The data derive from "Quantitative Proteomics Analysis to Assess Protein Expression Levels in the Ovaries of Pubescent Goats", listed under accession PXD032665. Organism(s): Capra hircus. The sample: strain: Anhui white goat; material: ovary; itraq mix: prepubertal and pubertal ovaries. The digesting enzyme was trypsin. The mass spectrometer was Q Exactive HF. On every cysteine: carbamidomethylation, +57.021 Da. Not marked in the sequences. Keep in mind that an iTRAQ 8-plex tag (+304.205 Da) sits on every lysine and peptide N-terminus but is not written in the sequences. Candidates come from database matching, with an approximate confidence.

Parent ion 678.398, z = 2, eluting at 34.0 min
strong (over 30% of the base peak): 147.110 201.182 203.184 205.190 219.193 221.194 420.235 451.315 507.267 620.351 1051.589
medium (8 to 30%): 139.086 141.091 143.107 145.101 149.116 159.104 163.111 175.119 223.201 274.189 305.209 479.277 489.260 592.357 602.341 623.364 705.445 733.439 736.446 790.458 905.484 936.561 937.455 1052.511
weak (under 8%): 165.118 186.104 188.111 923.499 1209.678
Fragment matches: 305.21: whole tag; 420.24: b1; 451.32: y1; 479.28: a2; 489.26: b2-H2O; 507.27: b2; 592.36: a3; 602.34: b3-H2O; 620.35: b3; 623.36: y3; 705.45: a4; 733.44: b4; 736.45: y4; 790.46: b5; 905.48: b6; 936.56: y6
Candidate peptides:
1) DSLLGDK, fairly confident
Formula: C45[13C]14H102N14[15N]2O19
Matched intensity: 47%
Backbone bonds with an ion: 6 of 6
Neutral mass: 1354.781 Da
Stretches of unproven order: none